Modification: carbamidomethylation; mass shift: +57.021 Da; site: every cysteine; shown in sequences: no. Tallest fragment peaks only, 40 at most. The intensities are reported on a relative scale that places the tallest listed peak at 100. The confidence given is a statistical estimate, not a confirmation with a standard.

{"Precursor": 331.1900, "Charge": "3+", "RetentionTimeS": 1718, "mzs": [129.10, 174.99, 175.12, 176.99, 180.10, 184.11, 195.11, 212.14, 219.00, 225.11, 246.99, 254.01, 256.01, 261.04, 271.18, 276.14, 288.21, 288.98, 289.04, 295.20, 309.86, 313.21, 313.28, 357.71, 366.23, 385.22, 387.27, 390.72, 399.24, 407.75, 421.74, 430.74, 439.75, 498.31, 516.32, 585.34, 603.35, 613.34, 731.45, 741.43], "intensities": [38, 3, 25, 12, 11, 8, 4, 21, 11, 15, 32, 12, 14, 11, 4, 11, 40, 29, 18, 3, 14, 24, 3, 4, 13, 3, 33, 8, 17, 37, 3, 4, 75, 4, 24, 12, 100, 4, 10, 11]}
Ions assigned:
y1 175.12
b3^2+ 195.11
y2-NH3 271.18
internal M[Oxidation]K 276.14
y2 288.21
parent-CH4SO^3+ 309.86
y6-NH3^2+ 357.71
y6^2+ 366.23
y3 387.27
y7-CH4SO^2+ 407.75
y7-H2O^2+ 430.74
y7^2+ 439.75
y4-H2O 498.31
y4 516.32
y5-H2O 585.34
y5 603.35
y6 731.45
Match: IM[Oxidation]KSEVLR (0.90)
Modifications: oxidation on M2
Theoretical neutral mass: 990.5532 Da
Mass error: -5.1 ppm
Bond coverage: 7 of 7

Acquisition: Sample source (organism): Homo sapiens. The protease used was trypsin. The fragments were produced by HCD.